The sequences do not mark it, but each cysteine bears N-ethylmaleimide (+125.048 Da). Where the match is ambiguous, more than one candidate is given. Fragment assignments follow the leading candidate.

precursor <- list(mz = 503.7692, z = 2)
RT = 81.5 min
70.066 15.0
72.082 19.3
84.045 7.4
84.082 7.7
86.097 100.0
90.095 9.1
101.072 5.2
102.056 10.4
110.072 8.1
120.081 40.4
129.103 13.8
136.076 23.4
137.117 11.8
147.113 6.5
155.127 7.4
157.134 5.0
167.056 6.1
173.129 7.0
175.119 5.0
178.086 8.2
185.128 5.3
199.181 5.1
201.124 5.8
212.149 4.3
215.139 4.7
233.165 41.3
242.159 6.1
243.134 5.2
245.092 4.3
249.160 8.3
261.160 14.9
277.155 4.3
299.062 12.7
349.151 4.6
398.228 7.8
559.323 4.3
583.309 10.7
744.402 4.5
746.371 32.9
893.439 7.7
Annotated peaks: 155.127 -> y1 +K(+8), 212.149 -> y2 +G, 398.228 -> y3 +W, 583.309 -> y5 +GQ, 746.371 -> y6 +Y, 893.439 -> y7 +F, 261.160 -> b2 +LF, 137.117 -> y1-H2O, 233.165 -> a2, 349.151 -> internal YGQ, 84.045 -> imm. Q-NH3, 86.097 -> imm. L/I, 101.072 -> imm. Q, 120.081 -> imm. F, 136.076 -> imm. Y
Best candidate: LFYGQWGK(+8)
Confidence: confident
Lower-ranked matches: none found
Modifications: a heavy SILAC label on K8
Mass error: +7.4 ppm
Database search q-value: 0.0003
Protein: Ribonucleoprotein RB97D (Rb97D, Q02926)
Taxon: Drosophila melanogaster
Observed mass: 1005.524 Da
Order not shown by the fragments: G4-Q5

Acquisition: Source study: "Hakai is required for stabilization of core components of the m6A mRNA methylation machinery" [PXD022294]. Sample: Drosophila melanogaster. Experimental condition: strain: S2R+; material: cells; silac mix: Hakai knockdown (heavy) vs lacZ control knockdown (light), forward. Peptides were produced with trypsin as the protease. The spectra come from Q Exactive Plus, and fragmentation was by HCD.